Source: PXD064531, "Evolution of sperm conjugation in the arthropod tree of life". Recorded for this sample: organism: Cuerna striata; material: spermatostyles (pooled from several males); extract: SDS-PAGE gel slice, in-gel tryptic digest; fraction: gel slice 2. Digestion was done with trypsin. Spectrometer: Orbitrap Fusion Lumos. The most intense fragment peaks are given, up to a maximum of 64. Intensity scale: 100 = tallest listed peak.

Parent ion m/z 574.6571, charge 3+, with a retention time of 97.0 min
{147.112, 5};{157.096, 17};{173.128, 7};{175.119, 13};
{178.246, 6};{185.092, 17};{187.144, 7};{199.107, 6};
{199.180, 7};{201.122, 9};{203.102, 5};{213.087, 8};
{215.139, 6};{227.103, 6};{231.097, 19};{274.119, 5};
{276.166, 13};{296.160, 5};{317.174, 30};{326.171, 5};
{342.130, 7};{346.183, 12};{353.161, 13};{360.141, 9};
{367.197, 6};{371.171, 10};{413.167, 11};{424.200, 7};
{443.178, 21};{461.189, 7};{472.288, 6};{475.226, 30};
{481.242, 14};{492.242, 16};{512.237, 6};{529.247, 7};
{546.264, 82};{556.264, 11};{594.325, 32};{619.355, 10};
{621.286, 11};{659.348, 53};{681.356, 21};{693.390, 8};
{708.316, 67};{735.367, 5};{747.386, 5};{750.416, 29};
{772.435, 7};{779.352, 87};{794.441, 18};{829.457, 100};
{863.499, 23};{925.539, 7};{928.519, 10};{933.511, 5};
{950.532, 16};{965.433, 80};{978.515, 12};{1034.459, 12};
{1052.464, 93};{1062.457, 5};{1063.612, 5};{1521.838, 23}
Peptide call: LSPPTANLVGLLAENGR
Confidence in the match: 99%
Next best: none
Chemical formula: C75H128N22O24
Monoisotopic mass: 1720.9472 Da
Precursor error: +1.3 ppm
Intensity explained: 39%
Backbone bonds with an ion: 10 of 16
Source protein: Oligomycin sensitivity conferral protein (g.11618, A0A1B6EK86)
Position in protein: 97-113
Neutral mass: 1720.949 Da
Marked peaks:
m/z 173.128: a2
m/z 175.119: y1
m/z 201.122: b2
m/z 296.160: internal PPT
m/z 346.183: y3
m/z 367.197: internal PPTA
m/z 475.226: y4
m/z 481.242: internal PPTAN
m/z 546.264: y5
m/z 594.325: internal PPTANL
m/z 659.348: y6
m/z 681.356: b7
m/z 772.435: y7
m/z 794.441: b8
m/z 829.457: y8
m/z 928.519: y9
m/z 933.511: b10-NH3
m/z 950.532: b10
m/z 1063.612: b11
m/z 1521.838: y15